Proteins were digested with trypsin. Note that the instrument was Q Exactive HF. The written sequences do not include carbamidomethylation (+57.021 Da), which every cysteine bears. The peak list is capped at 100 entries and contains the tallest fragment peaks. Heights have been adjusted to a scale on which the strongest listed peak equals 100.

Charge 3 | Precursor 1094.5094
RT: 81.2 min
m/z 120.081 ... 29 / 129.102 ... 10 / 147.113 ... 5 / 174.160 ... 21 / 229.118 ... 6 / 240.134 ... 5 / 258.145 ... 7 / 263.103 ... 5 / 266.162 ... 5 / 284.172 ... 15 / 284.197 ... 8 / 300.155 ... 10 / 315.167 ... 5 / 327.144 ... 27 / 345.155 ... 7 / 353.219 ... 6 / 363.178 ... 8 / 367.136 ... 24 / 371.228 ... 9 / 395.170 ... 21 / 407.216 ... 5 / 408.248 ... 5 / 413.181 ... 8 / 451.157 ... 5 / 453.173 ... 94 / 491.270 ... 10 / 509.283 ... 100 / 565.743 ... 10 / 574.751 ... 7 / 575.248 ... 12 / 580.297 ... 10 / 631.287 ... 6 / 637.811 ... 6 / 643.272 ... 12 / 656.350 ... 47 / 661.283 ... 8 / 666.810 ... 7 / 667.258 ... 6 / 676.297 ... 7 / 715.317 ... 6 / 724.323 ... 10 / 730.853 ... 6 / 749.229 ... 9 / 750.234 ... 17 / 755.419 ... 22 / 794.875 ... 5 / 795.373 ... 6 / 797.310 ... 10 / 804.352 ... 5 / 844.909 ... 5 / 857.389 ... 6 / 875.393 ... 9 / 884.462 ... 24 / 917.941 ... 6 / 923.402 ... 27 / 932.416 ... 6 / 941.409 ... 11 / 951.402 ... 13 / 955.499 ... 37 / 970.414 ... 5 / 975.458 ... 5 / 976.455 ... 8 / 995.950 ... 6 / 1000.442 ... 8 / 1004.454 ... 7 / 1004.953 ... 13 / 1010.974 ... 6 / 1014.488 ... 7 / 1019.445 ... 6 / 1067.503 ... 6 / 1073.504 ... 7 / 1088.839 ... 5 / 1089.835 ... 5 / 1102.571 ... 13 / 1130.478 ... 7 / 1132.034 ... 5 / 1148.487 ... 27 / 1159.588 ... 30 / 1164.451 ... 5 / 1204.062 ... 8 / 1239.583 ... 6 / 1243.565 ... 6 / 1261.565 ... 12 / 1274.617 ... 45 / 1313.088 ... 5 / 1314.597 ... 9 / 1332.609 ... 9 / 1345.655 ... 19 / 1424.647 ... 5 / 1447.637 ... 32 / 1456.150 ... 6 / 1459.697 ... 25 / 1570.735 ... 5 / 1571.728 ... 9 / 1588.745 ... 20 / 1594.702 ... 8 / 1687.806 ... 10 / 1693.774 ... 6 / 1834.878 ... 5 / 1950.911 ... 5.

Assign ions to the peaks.
509.28 = y4; 656.35 = y5; 1274.62 = y11; 955.50 = y8; 1447.64 = b16; 1159.59 = y10; 120.08 = immonium F; 1148.49 = b13; 1459.70 = y13; 884.46 = y7; 755.42 = y6; 1588.75 = y14; 1345.66 = y12; 284.17 = y2; 1102.57 = y9; 1261.57 = b14; 1687.81 = y15; 300.16 = int. IAD; 491.27 = y4-H2O; 580.30 = y10++; 129.10 = y1-H2O; 875.39 = b10; 1314.60 = b15-H2O; 1571.73 = y14-H2O 13C; 371.23 = b4; 1332.61 = b15; 284.20 = b3; 1204.06 = y22++; 363.18 = int. PQH; 1594.70 = b17; 1130.48 = b13-H2O; 258.15 = int. GLS; 917.94 = y16++; 1243.57 = b14-H2O; 857.39 = b10-H2O; 1693.77 = b18; 1239.58 = y23++; 353.22 = b4-H2O; 229.12 = int. VE; 1456.15 = y28++; 795.37 = y14++ 13C; 637.81 = y11++; 932.42 = b11; 1010.97 = y18++; 1019.45 = b12; 975.46 = y17++; 266.16 = y2-H2O; 263.10 = int. DF; 1088.84 = parent-NH3+++; 240.13 = int. GLS-H2O; 1132.03 = y20++; 1834.88 = y16; 147.11 = y1; 1570.74 = y14-H2O; 315.17 = int. GLSG; 1313.09 = y24++; 804.35 = b9; 794.88 = y14++

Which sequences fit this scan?
LGLSGGGDM[Oxidation]AGSEIADFVENADGFAEVFPQHK 0.99

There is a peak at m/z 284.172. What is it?
That's y2 at m/z 284.172, in other words the last 2 residues (HK), charge 1+.